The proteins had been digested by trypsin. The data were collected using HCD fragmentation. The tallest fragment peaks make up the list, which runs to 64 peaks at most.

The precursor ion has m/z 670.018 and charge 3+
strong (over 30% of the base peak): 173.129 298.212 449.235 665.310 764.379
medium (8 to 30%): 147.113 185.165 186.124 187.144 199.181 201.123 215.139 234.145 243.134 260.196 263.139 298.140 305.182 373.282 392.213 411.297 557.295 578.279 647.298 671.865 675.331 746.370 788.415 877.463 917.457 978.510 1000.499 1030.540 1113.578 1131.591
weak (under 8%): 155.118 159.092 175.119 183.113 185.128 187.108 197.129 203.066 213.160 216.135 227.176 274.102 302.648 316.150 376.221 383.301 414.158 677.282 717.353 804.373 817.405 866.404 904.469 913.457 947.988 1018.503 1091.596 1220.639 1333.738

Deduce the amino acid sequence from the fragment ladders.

In neutral form, the 3+ precursor at m/z 670.018 has a mass of 2007.032 Da.

In the y series, reading runs from the C-terminus and begins at water plus a proton (19.018):
y1 147.113: +128.095 = K
y2 234.145: +87.032 = S
y3 305.182: +71.037 = A
y4 392.213: +87.031 = S
y5 449.235: +57.022 = G
y6 578.279: +129.044 = E
y7 665.310: +87.031 = S
y8 764.379: +99.069 = V
y9 877.463: +113.084 = L/I
y10 978.510: +101.047 = T
y11 1091.596: +113.086 = L/I
y12 1220.639: +129.043 = E
Intact peptide (MH+) less the final y ion: 787.40 = an unread stretch

b series, read from the N-terminus, beginning at a proton (1.007):
b2 201.123: +200.116 = tentatively L/I + S, or T + V, order unknown
b3 316.150: +115.027 = D
b? 675.331: +359.181 = an unread stretch
b? 788.415: +113.084 = L/I
b? 917.457: +129.042 = E
b? 1030.540: +113.083 = L/I
b? 1131.591: +101.051 = T

Reading, N- to C-terminus: [gap 200.116]D[gap 359.181]LELTLVSEGSASK (unresolved stretches are given as masses). I and L are not distinguished.

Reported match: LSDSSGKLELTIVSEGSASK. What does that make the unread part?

LS accounts for the 200.116 gap (calc. 200.116).
SSGK accounts for the 359.181 gap (calc. 359.180).
Whole peptide: calculated 2007.037 Da, measured 2007.032.

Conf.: very high, 99%
Annotation: 147.11 (y1) | 173.13 (a2) | 183.11 (b2-18) | 185.17 (int(IV-28)) | 186.12 (int(GK)) | 187.11 (int(VS)) | 187.14 (int(LT-28)) | 197.13 (int(LT-18)) | 201.12 (b2) | 203.07 (int(SD)) | 213.16 (int(IV)) | 215.14 (int(LT)) | 216.14 (y2-18) | 234.15 (y2) | 243.13 (int(LE)) | 274.10 (int(SEG)) | 298.14 (b3-18) | 305.18 (y3) | 316.15 (b3) | 392.21 (y4) | 449.24 (y5) | 557.30 (b11-18^2) | 578.28 (y6) | 647.30 (y7-18) | 665.31 (y7) | 675.33 (b7) | 746.37 (y8-18) | 764.38 (y8) | 788.42 (b8) | 877.46 (y9) | 904.47 (y18^2) | 917.46 (b9) | 947.99 (y19^2) | 978.51 (y10) | 1030.54 (b10) | 1091.60 (y11) | 1113.58 (b11-18) | 1131.59 (b11) | 1220.64 (y12)